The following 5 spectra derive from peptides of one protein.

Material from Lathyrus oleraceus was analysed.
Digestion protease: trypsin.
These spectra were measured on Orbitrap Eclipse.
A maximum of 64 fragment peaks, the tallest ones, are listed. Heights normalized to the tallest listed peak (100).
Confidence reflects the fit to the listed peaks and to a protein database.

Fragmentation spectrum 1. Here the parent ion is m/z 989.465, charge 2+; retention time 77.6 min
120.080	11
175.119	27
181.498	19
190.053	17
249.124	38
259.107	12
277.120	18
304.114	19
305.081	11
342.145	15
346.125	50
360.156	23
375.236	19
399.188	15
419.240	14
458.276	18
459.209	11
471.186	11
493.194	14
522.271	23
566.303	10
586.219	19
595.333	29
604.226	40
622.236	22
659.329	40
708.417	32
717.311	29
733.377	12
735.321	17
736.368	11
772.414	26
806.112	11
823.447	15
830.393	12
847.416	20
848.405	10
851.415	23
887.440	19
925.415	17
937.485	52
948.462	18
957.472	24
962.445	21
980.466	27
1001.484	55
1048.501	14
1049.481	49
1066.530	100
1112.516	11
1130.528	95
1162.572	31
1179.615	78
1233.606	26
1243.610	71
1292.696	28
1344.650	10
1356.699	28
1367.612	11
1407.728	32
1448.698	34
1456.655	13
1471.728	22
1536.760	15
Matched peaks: 175.119 [y1 +R], 375.236 [y3 +TV], 522.271 [y4 +M(ox)], 659.329 [y5 +H], 772.414 [y6 +I], 887.440 [y7 +D], 1001.484 [y8 +N], 1130.528 [y9 +E], 1243.610 [y10 +L], 1356.699 [y11 +L], 1471.728 [y12 +D], 736.368 [y12++], 851.415 [y14++ +TE], 277.120 [b2 +EF], 622.236 [b5 +TED], 735.321 [b6 +L], 848.405 [b7 +L], 1456.655 [b12], 458.276 [y4-CH4SO], 595.333 [y5-CH4SO], 708.417 [y6-CH4SO], 823.447 [y7-CH4SO], 937.485 [y8-CH4SO], 1066.530 [y9-CH4SO], 1112.516 [y9-H2O], 1179.615 [y10-CH4SO], 1292.696 [y11-CH4SO], 1407.728 [y12-CH4SO], 1536.760 [y13-CH4SO], 259.107 [b2-H2O], 360.156 [b3-H2O], 604.226 [b5-H2O], 717.311 [b6-H2O], 830.393 [b7-H2O], 249.124 [a2], 957.472 [precursor-CH4SO++], 980.466 [precursor-H2O++], 346.125 [internal-TED], 459.209 [internal-TEDL], 493.194 [internal-FTED], 120.080 [Imm-F]
Peptide call: EFTEDLLENDIHM(ox)TVR - 99%

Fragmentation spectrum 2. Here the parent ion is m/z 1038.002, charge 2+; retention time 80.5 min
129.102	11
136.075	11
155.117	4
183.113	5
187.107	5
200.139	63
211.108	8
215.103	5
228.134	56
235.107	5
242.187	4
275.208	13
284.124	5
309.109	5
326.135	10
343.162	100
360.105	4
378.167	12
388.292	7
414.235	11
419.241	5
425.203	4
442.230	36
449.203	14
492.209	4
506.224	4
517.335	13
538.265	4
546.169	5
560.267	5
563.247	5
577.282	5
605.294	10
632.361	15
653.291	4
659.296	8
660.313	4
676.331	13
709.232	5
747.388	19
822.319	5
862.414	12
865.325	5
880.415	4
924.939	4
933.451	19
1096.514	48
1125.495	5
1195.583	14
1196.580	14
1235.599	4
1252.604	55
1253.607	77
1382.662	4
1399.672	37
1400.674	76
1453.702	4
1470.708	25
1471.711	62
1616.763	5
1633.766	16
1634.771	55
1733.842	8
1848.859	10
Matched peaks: 275.208 [y2 +KK], 388.292 [y3 +I], 517.335 [y4 +E], 632.361 [y5 +D], 747.388 [y6 +D], 862.414 [y7 +D], 933.451 [y8 +A], 1096.514 [y9 +Y], 1195.583 [y10 +V], 1252.604 [y11 +G], 1399.672 [y12 +F], 1470.708 [y13 +A], 1633.766 [y14 +Y], 228.134 [b2 +NI], 343.162 [b3 +D], 442.230 [b4 +V], 605.294 [b5 +Y], 676.331 [b6 +A], 880.415 [b8 +FG], 129.102 [y1-H2O], 211.108 [b2-NH3], 326.135 [b3-NH3], 425.203 [b4-NH3], 200.139 [a2], 414.235 [a4], 187.107 [internal-DV-CO], 215.103 [internal-DV], 235.107 [internal-YA], 242.187 [internal-IK], 360.105 [internal-DDE], 378.167 [internal-DVY], 449.203 [internal-DVYA], 136.075 [Imm-Y], 1196.580 [y10 13C], 1253.607 [y11 13C]
Peptide call: NIDVYAFGVYADDDEIKK - 99%

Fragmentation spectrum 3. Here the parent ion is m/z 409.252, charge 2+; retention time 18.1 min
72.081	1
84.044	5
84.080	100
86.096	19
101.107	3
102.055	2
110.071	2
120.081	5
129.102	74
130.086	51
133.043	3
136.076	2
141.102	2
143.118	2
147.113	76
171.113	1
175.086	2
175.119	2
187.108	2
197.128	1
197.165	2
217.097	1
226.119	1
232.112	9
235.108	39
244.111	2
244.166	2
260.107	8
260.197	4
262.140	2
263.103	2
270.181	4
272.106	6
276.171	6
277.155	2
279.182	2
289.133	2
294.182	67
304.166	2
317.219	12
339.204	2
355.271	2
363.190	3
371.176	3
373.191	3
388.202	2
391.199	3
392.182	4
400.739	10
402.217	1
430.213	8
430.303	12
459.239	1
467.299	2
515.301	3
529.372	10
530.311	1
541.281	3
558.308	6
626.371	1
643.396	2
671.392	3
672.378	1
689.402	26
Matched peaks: 147.113 [y1 +K], 260.197 [y2 +L], 317.219 [y3 +G], 430.303 [y4 +L], 529.372 [y5 +V], 689.402 [y6 +C(cam)], 289.133 [b2 +KC(cam)], 388.202 [b3 +V], 558.308 [b5 +LG], 671.392 [b6 +L], 129.102 [y1-H2O], 130.086 [y1-NH3], 672.378 [y6-NH3], 272.106 [b2-NH3], 371.176 [b3-NH3], 541.281 [b5-NH3], 101.107 [a1], 530.311 [a5], 643.396 [a6], 400.739 [precursor-NH3++], 270.181 [internal-VLG], 373.191 [internal-C(cam)VL], 430.213 [internal-C(cam)VLG], 72.081 [Imm-V], 84.080 [Imm-K-NH3], 86.096 [Imm-L/I], 133.043 [Imm-C(cam)]
Peptide call: KC(cam)VLGLK - 99%

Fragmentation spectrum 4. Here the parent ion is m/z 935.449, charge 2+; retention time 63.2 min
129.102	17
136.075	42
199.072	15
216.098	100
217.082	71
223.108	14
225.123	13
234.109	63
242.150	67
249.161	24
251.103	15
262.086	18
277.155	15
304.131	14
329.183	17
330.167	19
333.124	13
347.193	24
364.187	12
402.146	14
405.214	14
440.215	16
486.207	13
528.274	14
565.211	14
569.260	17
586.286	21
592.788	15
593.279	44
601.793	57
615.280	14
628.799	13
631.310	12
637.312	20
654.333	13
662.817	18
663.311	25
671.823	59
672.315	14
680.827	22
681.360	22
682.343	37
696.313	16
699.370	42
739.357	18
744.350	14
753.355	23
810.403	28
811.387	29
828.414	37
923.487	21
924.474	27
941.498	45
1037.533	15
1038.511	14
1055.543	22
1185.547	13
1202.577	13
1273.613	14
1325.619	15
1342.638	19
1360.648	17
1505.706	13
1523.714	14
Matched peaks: 234.109 [y2 +QS], 347.193 [y3 +L], 586.286 [b5], 699.370 [b6 +I], 828.414 [b7 +E], 941.498 [b8 +L], 1055.543 [b9 +N], 528.274 [b9++], 1202.577 [b10 +M(ox)], 601.793 [b10++], 1273.613 [b11 +A], 637.312 [b11++], 1360.648 [b12 +S], 680.827 [b12++], 1523.714 [b13 +Y], 216.098 [y2-H2O], 217.082 [y2-NH3], 329.183 [y3-H2O], 330.167 [y3-NH3], 440.215 [b4-NH3], 569.260 [b5-NH3], 681.360 [b6-H2O], 682.343 [b6-NH3], 810.403 [b7-H2O], 811.387 [b7-NH3], 923.487 [b8-H2O], 924.474 [b8-NH3], 1037.533 [b9-H2O], 1038.511 [b9-NH3], 1185.547 [b10-NH3], 592.788 [b10-H2O++], 593.279 [b10-NH3++], 628.799 [b11-NH3++], 1342.638 [b12-H2O], 671.823 [b12-H2O++], 672.315 [b12-NH3++], 1505.706 [b13-H2O], 753.355 [b13-H2O++], 223.108 [internal-SY-CO], 242.150 [internal-LQ], 249.161 [internal-YL-CO], 251.103 [internal-SY], 262.086 [internal-NM(ox)], 277.155 [internal-YL], 333.124 [internal-NM(ox)A], 364.187 [internal-SYL], 405.214 [internal-YLQ], 136.075 [Imm-Y]
Peptide call: QAKEEIELNM(ox)ASYLQS - 99%

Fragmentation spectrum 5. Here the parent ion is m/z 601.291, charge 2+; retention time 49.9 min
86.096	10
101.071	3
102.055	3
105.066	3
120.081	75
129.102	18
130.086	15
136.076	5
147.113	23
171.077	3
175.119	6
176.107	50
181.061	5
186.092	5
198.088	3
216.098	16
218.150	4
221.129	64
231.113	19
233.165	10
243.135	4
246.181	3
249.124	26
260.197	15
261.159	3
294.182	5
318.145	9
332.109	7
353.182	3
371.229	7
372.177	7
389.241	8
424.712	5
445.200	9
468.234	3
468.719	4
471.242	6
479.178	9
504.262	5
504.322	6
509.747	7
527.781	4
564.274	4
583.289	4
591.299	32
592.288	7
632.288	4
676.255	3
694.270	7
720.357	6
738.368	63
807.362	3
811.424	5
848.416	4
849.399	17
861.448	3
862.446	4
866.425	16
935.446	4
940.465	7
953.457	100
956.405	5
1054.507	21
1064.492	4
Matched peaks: 147.113 [y1 +K], 260.197 [y2 +I], 389.241 [y3 +E], 504.262 [y4 +D], 591.299 [y5 +S], 738.368 [y6 +F], 866.425 [y7 +Q], 953.457 [y8 +S], 1054.507 [y9 +T], 249.124 [b2 +FT], 129.102 [y1-H2O], 130.086 [y1-NH3], 371.229 [y3-H2O], 720.357 [y6-H2O], 848.416 [y7-H2O], 849.399 [y7-NH3], 424.712 [y7-H2O++], 935.446 [y8-H2O], 468.719 [y8-NH3++], 231.113 [b2-H2O], 318.145 [b3-H2O], 221.129 [a2], 592.288 [precursor-H2O++], 198.088 [internal-SQ-H2O], 216.098 [internal-SQ], 243.135 [internal-EI], 332.109 [internal-SDE], 479.178 [internal-FSDE], 86.096 [Imm-L/I], 101.071 [Imm-Q], 102.055 [Imm-E], 120.081 [Imm-F]
Peptide call: FTSQFSDEIK - 99%

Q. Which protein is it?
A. Chalcone isomerase domain-containing protein (KIW84_032202, A0A9D4XV48, Pisum sativum).

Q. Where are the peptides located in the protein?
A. KCVLGLK (108-114), NIDVYAFGVYADDDEIKK (115-132), EFTEDLLENDIHMTVR (151-166), FTSQFSDEIK (206-215), QAKEEIELNMASYLQS (266-281).

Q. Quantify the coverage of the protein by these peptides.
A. Out of 281 residues, 67; that is 24%.